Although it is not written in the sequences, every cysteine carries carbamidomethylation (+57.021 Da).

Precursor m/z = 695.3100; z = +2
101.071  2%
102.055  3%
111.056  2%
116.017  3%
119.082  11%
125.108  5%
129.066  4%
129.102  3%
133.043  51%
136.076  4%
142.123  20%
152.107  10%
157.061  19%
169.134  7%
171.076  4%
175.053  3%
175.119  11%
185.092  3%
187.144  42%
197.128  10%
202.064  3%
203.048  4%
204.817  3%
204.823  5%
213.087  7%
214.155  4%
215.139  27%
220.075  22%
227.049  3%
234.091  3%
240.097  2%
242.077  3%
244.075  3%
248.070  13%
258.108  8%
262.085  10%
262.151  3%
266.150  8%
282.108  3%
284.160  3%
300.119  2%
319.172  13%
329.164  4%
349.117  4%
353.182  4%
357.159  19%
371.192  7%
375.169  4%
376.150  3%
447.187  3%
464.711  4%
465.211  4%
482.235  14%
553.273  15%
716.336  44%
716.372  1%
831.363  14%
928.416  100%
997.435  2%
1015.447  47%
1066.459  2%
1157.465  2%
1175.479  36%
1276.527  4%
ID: LTCSPDYAYGSR
How sure: 99%
Elemental formula: C59H88N16O21S
Matched intensity: 77%
Measured neutral mass: 1388.605 Da
Residues the ladder does not order: none
Fragment matches:
| m/z | ion |
|---|---|
| 175.119 | y1 |
| 262.151 | y2 |
| 319.172 | y3 |
| 482.235 | y4 |
| 553.273 | y5 |
| 716.336 | y6 |
| 831.363 | y7 |
| 928.416 | y8 |
| 464.711 | y8++ |
| 1015.447 | y9 |
| 1175.479 | y10 |
| 1276.527 | y11 |
| 215.139 | b2 |
| 375.169 | b3 |
| 465.211 | y4-NH3 |
| 997.435 | y9-H2O |
| 1157.465 | y10-H2O |
| 197.128 | b2-H2O |
| 357.159 | b3-H2O |
| 187.144 | a2 |
| 185.092 | SP internal |
| 213.087 | PD internal |
| 220.075 | CS-CO internal |
| 234.091 | TC-CO internal |
| 244.075 | TC-H2O internal |
| 248.070 | CS internal |
| 262.085 | TC internal |
| 282.108 | SPD-H2O internal |
| 300.119 | SPD internal |
| 349.117 | TCS internal |
| 376.150 | PDY internal |
| 447.187 | PDYA internal |
| 133.043 | immonium C(cam) |
| 136.076 | immonium Y |

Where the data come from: Protease used: trypsin. Instrument for these spectra: Q Exactive.